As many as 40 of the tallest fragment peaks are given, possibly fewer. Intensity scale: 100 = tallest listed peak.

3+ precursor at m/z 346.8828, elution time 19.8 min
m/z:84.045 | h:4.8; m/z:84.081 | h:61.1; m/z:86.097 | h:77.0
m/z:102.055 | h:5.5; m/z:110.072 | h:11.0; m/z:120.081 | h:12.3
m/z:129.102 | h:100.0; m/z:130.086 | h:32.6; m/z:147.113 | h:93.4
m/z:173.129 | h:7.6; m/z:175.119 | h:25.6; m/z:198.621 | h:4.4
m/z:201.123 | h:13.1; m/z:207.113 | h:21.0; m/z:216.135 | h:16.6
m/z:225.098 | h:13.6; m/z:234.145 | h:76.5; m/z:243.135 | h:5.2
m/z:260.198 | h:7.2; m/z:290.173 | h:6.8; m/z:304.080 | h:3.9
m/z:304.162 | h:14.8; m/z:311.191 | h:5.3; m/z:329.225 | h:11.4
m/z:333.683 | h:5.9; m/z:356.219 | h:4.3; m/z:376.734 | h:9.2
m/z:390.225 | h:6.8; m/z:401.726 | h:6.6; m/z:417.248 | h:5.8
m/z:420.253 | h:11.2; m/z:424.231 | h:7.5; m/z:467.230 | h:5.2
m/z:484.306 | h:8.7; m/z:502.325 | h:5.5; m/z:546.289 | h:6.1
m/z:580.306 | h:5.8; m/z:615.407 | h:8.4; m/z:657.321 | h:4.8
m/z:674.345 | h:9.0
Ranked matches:
  AKSHLELLK - secure, 99%
Calculated monoisotopic mass: 1037.6233 Da | Share of listed intensity explained: 62% | Observed mass: 1037.627 Da
What each peak is:
m/z:84.045 | h:4.8 | label:immonium E-H2O; m/z:84.081 | h:61.1 | label:immonium K-NH3; m/z:86.097 | h:77.0 | label:immonium L/I
m/z:102.055 | h:5.5 | label:immonium E; m/z:110.072 | h:11.0 | label:immonium H; m/z:120.081 | h:12.3 | label:?
m/z:129.102 | h:100.0 | label:y1-H2O; m/z:130.086 | h:32.6 | label:y1-NH3; m/z:147.113 | h:93.4 | label:y1
m/z:173.129 | h:7.6 | label:?; m/z:175.119 | h:25.6 | label:?; m/z:198.621 | h:4.4 | label:?
m/z:201.123 | h:13.1 | label:?; m/z:207.113 | h:21.0 | label:?; m/z:216.135 | h:16.6 | label:?
m/z:225.098 | h:13.6 | label:?; m/z:234.145 | h:76.5 | label:?; m/z:243.135 | h:5.2 | label:?
m/z:260.198 | h:7.2 | label:y2; m/z:290.173 | h:6.8 | label:?; m/z:304.080 | h:3.9 | label:?
m/z:304.162 | h:14.8 | label:?; m/z:311.191 | h:5.3 | label:?; m/z:329.225 | h:11.4 | label:?
m/z:333.683 | h:5.9 | label:b6++; m/z:356.219 | h:4.3 | label:internal LEL; m/z:376.734 | h:9.2 | label:y6++
m/z:390.225 | h:6.8 | label:b7++; m/z:401.726 | h:6.6 | label:?; m/z:417.248 | h:5.8 | label:?
m/z:420.253 | h:11.2 | label:y7++; m/z:424.231 | h:7.5 | label:b4; m/z:467.230 | h:5.2 | label:?
m/z:484.306 | h:8.7 | label:y8++; m/z:502.325 | h:5.5 | label:y4; m/z:546.289 | h:6.1 | label:?
m/z:580.306 | h:5.8 | label:?; m/z:615.407 | h:8.4 | label:y5; m/z:657.321 | h:4.8 | label:?
m/z:674.345 | h:9.0 | label:?

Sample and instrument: Sampled organism(s): Maribacter sp. MAR_2009_72. Conditions of this sample: strain: MAR_2009_72 (DSM 29384); material: cells; medium: HaHa_100V with 0.3 g/L casamino acids; treatment: galactose; dose: 2 g/L; time: harvest at OD600 0.25. Enzymatic digestion was performed using trypsin. These are HCD spectra acquired on Q Exactive HF.